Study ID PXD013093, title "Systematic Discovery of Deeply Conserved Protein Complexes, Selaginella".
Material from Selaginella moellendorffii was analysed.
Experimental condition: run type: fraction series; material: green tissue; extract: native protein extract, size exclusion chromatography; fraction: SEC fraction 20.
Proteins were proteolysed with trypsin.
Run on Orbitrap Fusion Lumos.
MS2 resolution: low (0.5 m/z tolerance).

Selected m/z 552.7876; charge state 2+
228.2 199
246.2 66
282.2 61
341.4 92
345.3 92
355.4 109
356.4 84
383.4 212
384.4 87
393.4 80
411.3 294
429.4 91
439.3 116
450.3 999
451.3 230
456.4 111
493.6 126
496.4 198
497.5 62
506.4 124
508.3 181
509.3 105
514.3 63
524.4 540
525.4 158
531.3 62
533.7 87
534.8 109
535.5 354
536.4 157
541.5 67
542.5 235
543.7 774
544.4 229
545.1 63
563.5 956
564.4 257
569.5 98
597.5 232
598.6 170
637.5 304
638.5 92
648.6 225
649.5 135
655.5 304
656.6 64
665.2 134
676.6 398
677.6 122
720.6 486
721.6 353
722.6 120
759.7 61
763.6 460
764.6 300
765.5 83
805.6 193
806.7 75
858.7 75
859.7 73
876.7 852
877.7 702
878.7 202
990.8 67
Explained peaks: 450.3 y3; 563.5 y4; 543.7 precursor-18^2; 524.4 b5-18; 676.6 y5; 637.5 b6-18; 655.5 b6; 411.3 b4-18; 564.4 y4 iso1; 542.5 b5; 451.3 y3 iso1; 805.6 y6; 525.4 b5-18 iso1; 677.6 y5 iso1; 638.5 b6-18 iso1; 429.4 b4; 393.4 y2; 806.7 y6 iso1; 656.6 b6 iso1; 514.3 a5
Candidates:
1) EGLEILGW(diox)R: probable, 85%
2) anything else: outside chance, 15%
PTMs: dioxidation on W8; Formula: C49H77N13O16; Precursor mass error: -0.4 ppm; Share of listed intensity explained: 44%; Backbone bonds with an ion: 5 of 8; Measured neutral mass: 1103.561 Da